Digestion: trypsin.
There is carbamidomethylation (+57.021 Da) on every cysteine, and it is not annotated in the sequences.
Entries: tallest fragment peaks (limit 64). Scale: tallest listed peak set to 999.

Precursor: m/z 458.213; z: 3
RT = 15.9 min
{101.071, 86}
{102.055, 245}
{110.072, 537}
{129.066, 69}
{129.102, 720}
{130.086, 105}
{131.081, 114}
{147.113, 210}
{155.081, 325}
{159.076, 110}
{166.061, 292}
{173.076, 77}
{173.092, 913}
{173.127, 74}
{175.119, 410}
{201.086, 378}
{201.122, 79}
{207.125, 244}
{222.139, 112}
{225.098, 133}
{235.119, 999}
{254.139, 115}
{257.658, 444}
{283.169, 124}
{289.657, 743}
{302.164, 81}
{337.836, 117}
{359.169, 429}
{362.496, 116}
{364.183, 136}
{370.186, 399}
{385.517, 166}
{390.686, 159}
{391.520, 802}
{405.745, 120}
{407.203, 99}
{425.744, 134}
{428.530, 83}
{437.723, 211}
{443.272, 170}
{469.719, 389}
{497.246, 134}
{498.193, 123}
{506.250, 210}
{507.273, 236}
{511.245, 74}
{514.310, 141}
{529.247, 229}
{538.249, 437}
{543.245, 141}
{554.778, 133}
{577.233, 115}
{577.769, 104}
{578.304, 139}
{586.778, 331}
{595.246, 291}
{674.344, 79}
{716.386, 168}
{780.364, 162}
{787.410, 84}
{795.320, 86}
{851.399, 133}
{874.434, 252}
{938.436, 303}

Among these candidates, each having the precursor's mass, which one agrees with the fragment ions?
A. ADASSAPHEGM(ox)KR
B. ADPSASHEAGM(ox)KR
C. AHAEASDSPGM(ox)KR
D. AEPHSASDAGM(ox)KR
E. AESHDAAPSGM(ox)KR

AEPHSASDAGM(ox)KR, choice D.

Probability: 99%
Peak labels: 102.055: E immonium, 110.072: H immonium, 173.092: a(2), 175.119: y(1), 201.086: b(2), 222.139: y(4)-CH4SO++, 254.139: y(4)++, 257.658: y(5)-CH4SO++, 289.657: y(5)++, 359.169: y(10)+++, 390.686: y(7)++, 391.520: y(11)+++, 437.723: y(9)-CH4SO++, 443.272: y(4)-CH4SO, 469.719: y(9)++, 506.250: y(10)-CH4SO++, 507.273: y(4), 514.310: y(5)-CH4SO, 529.247: y(10)-H2O++, 538.249: y(10)++, 554.778: y(11)-CH4SO++, 577.769: y(11)-H2O++, 578.304: y(5), 586.778: y(11)++, 595.246: internal PHSASD, 780.364: y(7), 795.320: b(8), 851.399: y(8), 874.434: y(9)-CH4SO, 938.436: y(9)